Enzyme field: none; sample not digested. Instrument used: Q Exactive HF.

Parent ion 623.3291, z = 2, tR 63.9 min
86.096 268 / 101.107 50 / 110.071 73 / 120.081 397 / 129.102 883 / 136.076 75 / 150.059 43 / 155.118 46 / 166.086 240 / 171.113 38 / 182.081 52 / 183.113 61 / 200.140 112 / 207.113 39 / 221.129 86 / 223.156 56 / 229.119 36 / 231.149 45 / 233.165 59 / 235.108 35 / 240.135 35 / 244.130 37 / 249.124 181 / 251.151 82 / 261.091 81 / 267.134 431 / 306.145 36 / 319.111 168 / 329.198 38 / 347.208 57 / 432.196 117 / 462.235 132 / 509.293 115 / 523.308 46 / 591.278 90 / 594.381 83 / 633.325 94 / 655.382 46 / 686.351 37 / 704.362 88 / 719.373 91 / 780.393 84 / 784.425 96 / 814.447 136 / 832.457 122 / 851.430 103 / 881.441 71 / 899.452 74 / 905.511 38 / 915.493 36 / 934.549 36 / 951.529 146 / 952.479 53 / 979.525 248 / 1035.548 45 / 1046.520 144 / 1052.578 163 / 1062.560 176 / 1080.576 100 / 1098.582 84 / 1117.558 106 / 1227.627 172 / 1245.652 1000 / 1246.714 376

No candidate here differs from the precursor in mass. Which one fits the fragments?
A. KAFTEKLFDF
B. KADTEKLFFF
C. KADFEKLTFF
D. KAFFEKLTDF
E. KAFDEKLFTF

Selected: E, KAFDEKLFTF.

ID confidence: 0.99
Fragment ions: 86.10 (immonium L/I); 101.11 (a1+); 120.08 (immonium F); 166.09 (y1+); 183.11 (b2-NH3+); 200.14 (b2+); 249.12 (y2-H2O+); 267.13 (y2+); 329.20 (b3-H2O+); 347.21 (b3+); 462.24 (b4+); 591.28 (b5+); 655.38 (y5+); 719.37 (b6+); 784.43 (y6+); 814.45 (b7-H2O+); 832.46 (b7+); 881.44 (y7-H2O+); 899.45 (y7+); 951.53 (a8+); 979.53 (b8+); 1046.52 (y8+); 1052.58 (a9+); 1062.56 (b9-H2O+); 1080.58 (b9+); 1117.56 (y9+); 1245.65 (precursor+)